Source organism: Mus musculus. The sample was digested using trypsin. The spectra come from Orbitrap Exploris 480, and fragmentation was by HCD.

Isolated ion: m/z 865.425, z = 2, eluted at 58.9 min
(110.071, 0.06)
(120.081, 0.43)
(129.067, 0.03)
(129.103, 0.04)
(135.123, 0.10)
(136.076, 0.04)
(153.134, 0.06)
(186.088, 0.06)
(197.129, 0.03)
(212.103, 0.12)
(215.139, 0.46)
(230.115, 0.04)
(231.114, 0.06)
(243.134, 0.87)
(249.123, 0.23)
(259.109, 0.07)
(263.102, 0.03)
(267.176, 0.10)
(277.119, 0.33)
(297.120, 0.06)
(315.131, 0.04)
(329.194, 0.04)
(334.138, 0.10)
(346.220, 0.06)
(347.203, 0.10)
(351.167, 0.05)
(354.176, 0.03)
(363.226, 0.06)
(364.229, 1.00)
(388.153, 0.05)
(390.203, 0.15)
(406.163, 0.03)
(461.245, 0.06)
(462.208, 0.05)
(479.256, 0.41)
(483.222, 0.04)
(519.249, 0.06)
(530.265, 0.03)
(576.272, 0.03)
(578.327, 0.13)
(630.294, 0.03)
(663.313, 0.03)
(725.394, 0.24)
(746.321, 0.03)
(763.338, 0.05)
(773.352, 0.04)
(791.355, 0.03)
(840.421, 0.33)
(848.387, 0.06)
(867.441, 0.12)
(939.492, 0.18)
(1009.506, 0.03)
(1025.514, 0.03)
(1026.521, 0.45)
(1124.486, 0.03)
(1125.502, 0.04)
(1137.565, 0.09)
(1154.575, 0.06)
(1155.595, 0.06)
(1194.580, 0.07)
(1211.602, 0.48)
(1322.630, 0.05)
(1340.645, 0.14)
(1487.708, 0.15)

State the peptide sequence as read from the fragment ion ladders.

The 2+ precursor ion, m/z 865.425, has neutral mass 1728.835 Da.

In the y series, reading runs from the C-terminus and begins at water plus a proton (19.018):
y1 153.134: +134.116 = K(+6.02)
y2 267.176: +114.042 = N
y3 364.229: +97.053 = P
y4 479.256: +115.027 = D
y5 578.327: +99.071 = V
y6 725.394: +147.067 = F
y7 840.421: +115.027 = D
y8 939.492: +99.071 = V
y9 1026.521: +87.029 = S
y10 1154.575: +128.054 = Q
y11 1211.602: +57.027 = G
y12 1340.645: +129.043 = E
y13 1487.708: +147.063 = F
From the final y ion to the whole peptide (MH+): 242.13 = a gap that fits E + L/I, or K + N (order open)

b fragments, read from the N-terminus, starting with one proton (1.007):
b2 243.134: +242.127 = a gap that fits E + L/I, or K + N (order open)
b3 390.203: +147.069 = F
b4 519.249: +129.046 = E
b5 576.272: +57.023 = G
b7 791.355: +215.083 = a gap that fits N + T, or Q + S (order open)

The steps fix [242.127 Da]FEGQSVDFVDPNK[+6.0201], where a mass stands for residues that they leave open.

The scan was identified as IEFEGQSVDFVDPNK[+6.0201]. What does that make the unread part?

- IE: calculated 242.127, observed 242.127
Whole peptide: calculated 1728.830 Da, measured 1728.835.

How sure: 99%
Peak annotations: imm(F) = 120.08; y1-H2O+ = 135.12; y1+ = 153.13; GQ internal = 186.09; PN internal = 212.10; a2+ = 215.14; b2+ = 243.13; EF-CO internal = 249.12; EF-H2O internal = 259.11; DF internal = 263.10; y2+ = 267.18; EF internal = 277.12; EGQ-H2O internal = 297.12; EGQ internal = 315.13; FEG internal = 334.14; y3-H2O+ = 346.22; y3-NH3+ = 347.20; y3+ = 364.23; EFE-H2O internal = 388.15; b3+ = 390.20; EFE internal = 406.16; y4-H2O+ = 461.25; y4+ = 479.26; b4+ = 519.25; b5+ = 576.27; y5+ = 578.33; y6+ = 725.39; b7-H2O+ = 773.35; b7+ = 791.36; y7+ = 840.42; y8+ = 939.49; y9+ = 1026.52; y10+ = 1154.58; y11-NH3+ = 1194.58; y11+ = 1211.60; y12-H2O+ = 1322.63; y12+ = 1340.65; y13+ = 1487.71